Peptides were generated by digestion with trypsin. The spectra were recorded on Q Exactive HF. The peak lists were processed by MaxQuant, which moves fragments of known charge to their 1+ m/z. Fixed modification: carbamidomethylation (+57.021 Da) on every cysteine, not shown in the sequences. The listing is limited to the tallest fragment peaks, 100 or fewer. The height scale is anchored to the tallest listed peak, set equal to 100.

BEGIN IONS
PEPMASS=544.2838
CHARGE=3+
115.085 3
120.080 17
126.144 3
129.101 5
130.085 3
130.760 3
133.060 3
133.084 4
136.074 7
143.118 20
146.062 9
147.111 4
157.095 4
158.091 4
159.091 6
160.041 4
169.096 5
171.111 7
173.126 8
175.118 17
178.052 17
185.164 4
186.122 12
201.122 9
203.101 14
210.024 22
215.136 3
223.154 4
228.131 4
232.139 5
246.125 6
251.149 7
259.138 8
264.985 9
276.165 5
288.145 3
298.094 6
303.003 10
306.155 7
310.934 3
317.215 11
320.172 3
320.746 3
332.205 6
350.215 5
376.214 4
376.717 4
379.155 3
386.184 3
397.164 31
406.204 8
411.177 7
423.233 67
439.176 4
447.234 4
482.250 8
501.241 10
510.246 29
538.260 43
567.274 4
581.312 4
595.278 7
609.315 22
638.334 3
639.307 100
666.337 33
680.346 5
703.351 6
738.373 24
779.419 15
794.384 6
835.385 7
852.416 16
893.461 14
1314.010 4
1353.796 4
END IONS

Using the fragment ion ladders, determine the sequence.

The neutral mass of the precursor (m/z 544.2838, 3+) is 1629.830 Da.

y ladder, read from the C-terminal end, beginning with water plus a proton (19.018):
y1 175.118: +156.100 = R
y2 276.165: +101.047 = T
y3 423.233: +147.068 = F
y4 538.260: +115.027 = D
y5 639.307: +101.047 = T
y6 738.373: +99.066 = V
y7 852.416: +114.043 = N
What is left from the last y ion to MH+: 778.42 = a gap that this step does not resolve

The b series is read from the N-terminus and starts from a proton (1.007):
b(n) 397.164: +396.157 = a gap that this step does not resolve
b(n) 510.246: +113.082 = L/I
b(n) 609.315: +99.069 = V
b(n) 666.337: +57.022 = G
b(n) 779.419: +113.082 = L/I
b(n) 893.461: +114.042 = N

These steps get as far as [396.157]LVGLNVTDFTR, leaving the gaps open. Any L could be I.

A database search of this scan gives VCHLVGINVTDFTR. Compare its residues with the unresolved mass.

- VC[+57.0215]H: calculated 396.158, observed 396.157
Total: 1629.830 Da calculated, 1629.830 Da from the precursor.

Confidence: near certain, 99%
Fragment matches:
| m/z | ion |
|---|---|
| 120.08 | F immonium |
| 129.10 | VG-28 internal |
| 143.12 | GI-28 internal |
| 157.10 | VG internal |
| 158.09 | y1-17 |
| 171.11 | GI internal |
| 173.13 | VT-28 internal |
| 175.12 | y1 |
| 201.12 | VT internal |
| 223.15 | HL-28 internal |
| 228.13 | IN internal |
| 251.15 | HL internal |
| 259.14 | y2-17 |
| 276.17 | y2 |
| 298.09 | CH internal |
| 350.22 | HLV internal |
| 379.16 | b3-18 |
| 397.16 | b3 |
| 406.20 | y3-17 |
| 411.18 | CHL internal |
| 423.23 | y3 |
| 447.23 | b8(2+) |
| 482.25 | a4 |
| 510.25 | b4 |
| 538.26 | y4 |
| 609.32 | b5 |
| 639.31 | y5 |
| 666.34 | b6 |
| 738.37 | y6 |
| 779.42 | b7 |
| 835.39 | y7-17 |
| 852.42 | y7 |
| 893.46 | b8 |